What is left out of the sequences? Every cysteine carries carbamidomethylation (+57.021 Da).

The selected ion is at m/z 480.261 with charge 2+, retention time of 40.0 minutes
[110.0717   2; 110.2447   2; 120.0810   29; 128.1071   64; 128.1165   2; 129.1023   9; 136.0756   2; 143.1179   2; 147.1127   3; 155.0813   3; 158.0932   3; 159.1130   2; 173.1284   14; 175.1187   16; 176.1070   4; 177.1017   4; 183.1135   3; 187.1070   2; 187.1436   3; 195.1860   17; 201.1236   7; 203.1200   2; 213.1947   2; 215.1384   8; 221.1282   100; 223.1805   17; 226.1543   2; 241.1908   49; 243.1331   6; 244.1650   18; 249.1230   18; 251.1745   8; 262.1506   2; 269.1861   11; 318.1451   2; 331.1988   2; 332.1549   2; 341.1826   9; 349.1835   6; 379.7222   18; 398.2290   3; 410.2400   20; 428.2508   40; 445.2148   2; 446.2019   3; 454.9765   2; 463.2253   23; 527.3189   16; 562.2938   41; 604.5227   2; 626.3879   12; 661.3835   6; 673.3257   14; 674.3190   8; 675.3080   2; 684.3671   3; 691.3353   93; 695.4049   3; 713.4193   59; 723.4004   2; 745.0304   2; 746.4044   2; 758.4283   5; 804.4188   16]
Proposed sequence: [+42.0106]-LLEVNSSR
Conf.: 0.99
Modified residues: acetylation on the N-terminus | Calculated mass: 958.5084 Da | Backbone bonds with an ion: 7 of 7 | Species: Homo sapiens | Order taken from the database: none
Interpreted peaks: {"a1": 128.1071, "y1-NH3": 158.0932, "y1": 175.1187, "internal LE-CO": 215.1384, "a2": 241.1908, "internal LE": 243.1331, "b2-H2O": 251.1745, "y2": 262.1506, "b2": 269.1861, "y3-NH3": 332.1549, "y3": 349.1835, "b3": 398.2290, "y4-H2O": 445.2148, "y4-NH3": 446.2019, "y4": 463.2253, "y5": 562.2938, "y6-H2O": 673.3257, "y6": 691.3353, "y7": 804.4188}

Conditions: The sample originates from Homo sapiens. Protease: trypsin. MS/MS fragmentation: HCD.